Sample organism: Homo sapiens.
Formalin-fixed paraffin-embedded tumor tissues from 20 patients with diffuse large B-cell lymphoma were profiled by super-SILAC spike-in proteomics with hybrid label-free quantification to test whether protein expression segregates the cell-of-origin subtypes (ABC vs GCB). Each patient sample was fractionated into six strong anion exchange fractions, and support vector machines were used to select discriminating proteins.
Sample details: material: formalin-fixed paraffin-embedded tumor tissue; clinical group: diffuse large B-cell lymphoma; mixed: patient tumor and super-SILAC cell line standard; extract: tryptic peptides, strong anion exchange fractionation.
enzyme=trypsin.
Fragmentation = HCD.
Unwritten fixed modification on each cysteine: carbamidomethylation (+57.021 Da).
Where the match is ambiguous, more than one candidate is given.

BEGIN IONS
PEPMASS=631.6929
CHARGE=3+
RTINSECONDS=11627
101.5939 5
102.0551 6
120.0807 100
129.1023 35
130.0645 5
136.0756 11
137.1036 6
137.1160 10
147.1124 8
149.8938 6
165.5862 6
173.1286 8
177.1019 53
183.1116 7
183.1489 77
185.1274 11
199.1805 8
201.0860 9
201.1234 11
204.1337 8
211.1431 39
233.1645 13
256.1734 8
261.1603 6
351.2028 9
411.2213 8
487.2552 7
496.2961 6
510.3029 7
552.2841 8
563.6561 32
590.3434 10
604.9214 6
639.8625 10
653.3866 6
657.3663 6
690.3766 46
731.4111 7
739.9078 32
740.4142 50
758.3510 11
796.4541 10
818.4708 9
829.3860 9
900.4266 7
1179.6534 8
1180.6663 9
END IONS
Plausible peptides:
- GFPIAEVFTLKPLEFGK - near certain
Mods: none | Error: +6.4 ppm | Bond coverage: 9 of 16 | Protein match: HLA class II histocompatibility antigen, DM alpha chain (HLA-DMA, P28067) | Protein's organism: Homo sapiens | Measured neutral mass: 1892.057 Da | Order taken from the database: G1-F2, A5-V7, F8-L10, P12-E14
Peak identities:
| m/z | ion |
|---|---|
| 102.0551 | immonium E |
| 120.0807 | immonium F |
| 129.1023 | y1-H2O+ |
| 147.1124 | y1+ |
| 177.1019 | a2+ |
| 204.1337 | y2+ |
| 351.2028 | y3+ |
| 411.2213 | internal PIAE |
| 487.2552 | internal PLEF |
| 563.6561 | y15+++ |
| 590.3434 | y10++ |
| 690.3766 | y6+ |
| 731.4111 | y13-NH3++ |
| 739.9078 | y13++ |
| 740.4142 | y13++ isotope |
| 796.4541 | y14++ |
| 818.4708 | y7+ |